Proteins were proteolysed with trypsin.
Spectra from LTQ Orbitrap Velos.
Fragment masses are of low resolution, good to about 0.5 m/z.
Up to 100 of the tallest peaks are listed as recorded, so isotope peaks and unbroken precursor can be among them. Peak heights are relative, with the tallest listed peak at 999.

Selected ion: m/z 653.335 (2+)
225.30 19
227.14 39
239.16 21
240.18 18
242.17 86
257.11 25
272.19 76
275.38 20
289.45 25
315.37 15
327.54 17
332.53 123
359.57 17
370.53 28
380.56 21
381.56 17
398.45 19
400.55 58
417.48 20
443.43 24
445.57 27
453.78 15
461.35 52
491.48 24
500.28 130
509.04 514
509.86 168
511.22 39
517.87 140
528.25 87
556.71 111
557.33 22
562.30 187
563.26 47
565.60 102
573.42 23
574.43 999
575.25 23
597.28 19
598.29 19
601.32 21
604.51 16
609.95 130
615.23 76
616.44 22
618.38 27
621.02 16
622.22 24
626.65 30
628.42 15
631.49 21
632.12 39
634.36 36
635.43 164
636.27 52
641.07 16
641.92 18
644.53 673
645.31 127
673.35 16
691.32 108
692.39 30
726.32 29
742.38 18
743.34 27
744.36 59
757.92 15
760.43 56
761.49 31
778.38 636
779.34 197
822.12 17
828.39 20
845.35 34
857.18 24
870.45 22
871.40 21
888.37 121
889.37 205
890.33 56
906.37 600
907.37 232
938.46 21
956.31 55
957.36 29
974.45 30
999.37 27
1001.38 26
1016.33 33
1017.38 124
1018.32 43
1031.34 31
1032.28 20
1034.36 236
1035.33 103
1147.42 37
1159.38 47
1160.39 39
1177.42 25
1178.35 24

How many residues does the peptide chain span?
The peptide is 12 residues long.

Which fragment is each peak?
[(461.35, "y4"), (562.30, "y5 +T"), (691.32, "y6 +E"), (778.38, "y7 +S"), (906.37, "y8 +Q"), (1034.36, "y9 +Q"), (517.87, "y9 2+"), (574.43, "y10 2+ +L"), (609.95, "y11 2+ +A"), (272.19, "b3 +SAL"), (528.25, "b5 +QQ"), (615.23, "b6 +S"), (744.36, "b7 +E"), (845.35, "b8 +T"), (974.45, "b9 +E"), (1031.34, "b10 +G"), (760.43, "y7-H2O"), (888.37, "y8-H2O"), (889.37, "y8-NH3"), (1017.38, "y9-NH3"), (511.22, "b5-NH3"), (597.28, "b6-H2O"), (726.32, "b7-H2O"), (828.39, "b8-NH3"), (956.31, "b9-H2O"), (500.28, "a5"), (644.53, "precursor-H2O 2+"), (563.26, "y5 13C"), (692.39, "y6 13C"), (761.49, "y7-H2O 13C"), (779.34, "y7 13C"), (890.33, "y8-NH3 13C"), (907.37, "y8 13C"), (1018.32, "y9-NH3 13C"), (1032.28, "b10 13C"), (1035.33, "y9 13C")]

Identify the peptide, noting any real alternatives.
SALQQSETEGKK, 0.99